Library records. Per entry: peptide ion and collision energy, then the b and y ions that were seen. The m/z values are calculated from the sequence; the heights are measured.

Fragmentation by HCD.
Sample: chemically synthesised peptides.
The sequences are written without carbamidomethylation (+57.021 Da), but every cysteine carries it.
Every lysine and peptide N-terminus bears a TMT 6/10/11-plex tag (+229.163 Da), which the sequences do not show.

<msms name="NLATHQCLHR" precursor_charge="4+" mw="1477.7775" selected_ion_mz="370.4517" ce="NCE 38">
<mz_values>156.593 175.119 284.142 312.178 344.213 357.179 383.724 425.262 425.709 447.753 457.297 476.233 528.334 585.293 629.382 713.351 766.441 850.410</mz_values>
<intensity_values>20 400 30 220 999 10 20 80 100 20 380 30 100 180 40 260 10 20</intensity_values>
<ann>"y2++" "y1" "y6+++" "y2" "b1" "y5++" "b5++" "y3" "y6++" "b6++" "b2" "y7++" "b3" "y4" "b4" "y5" "b5" "y6"</ann>
</msms>

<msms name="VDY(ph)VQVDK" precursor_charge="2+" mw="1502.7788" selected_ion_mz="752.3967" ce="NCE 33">
<mz_values>329.239 376.276 444.266 491.303 590.371 687.295 718.430 786.364 817.498 914.422 1013.491 1060.528 1128.518 1175.555</mz_values>
<intensity_values>340 999 500 240 130 130 170 130 90 120 90 140 310 140</intensity_values>
<ann>"b1" "y1" "b2" "y2" "y3" "b3" "y4" "b4" "y5" "b5" "b6" "y6" "b7" "y7"</ann>
</msms>

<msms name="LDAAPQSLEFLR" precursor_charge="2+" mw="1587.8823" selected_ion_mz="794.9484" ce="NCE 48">
<mz_values>175.119 288.203 343.254 435.271 458.281 529.318 564.314 600.355 677.398 697.408 764.430 825.467 912.499 989.541 1060.579 1131.616 1246.643</mz_values>
<intensity_values>679 90 230 170 999 450 30 689 20 20 30 40 40 50 20 70 10</intensity_values>
<ann>"y1" "y2" "b1" "y3" "b2" "b3" "y4" "b4" "y5" "b5" "y6" "b6" "b7" "y8" "y9" "y10" "y11"</ann>
</msms>

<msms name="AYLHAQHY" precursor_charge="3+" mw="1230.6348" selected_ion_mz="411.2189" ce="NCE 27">
<mz_values>182.081 301.207 319.140 328.151 357.710 393.229 457.258 464.271 518.236 525.788 577.355 655.295 714.414 913.509</mz_values>
<intensity_values>390 170 519 220 470 340 380 799 380 180 999 170 100 150</intensity_values>
<ann>"y1" "b1" "y2" "y5++" "b4++" "b5++" "b6++" "b2" "y4" "b7++" "b3" "y5" "b4" "b6"</ann>
</msms>

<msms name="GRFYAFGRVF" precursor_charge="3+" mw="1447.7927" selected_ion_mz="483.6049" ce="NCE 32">
<mz_values>166.086 222.150 265.155 295.684 313.176 377.216 412.734 478.277 486.269 514.779 625.346 696.383 859.446 1006.515</mz_values>
<intensity_values>370 292 45 56 90 56 157 573 213 258 999 775 326 191</intensity_values>
<ann>"y1" "b2++" "y2" "b3++" "y5++" "b4++" "b5++" "y4" "b6++" "b7++" "y5" "y6" "y7" "y8"</ann>
</msms>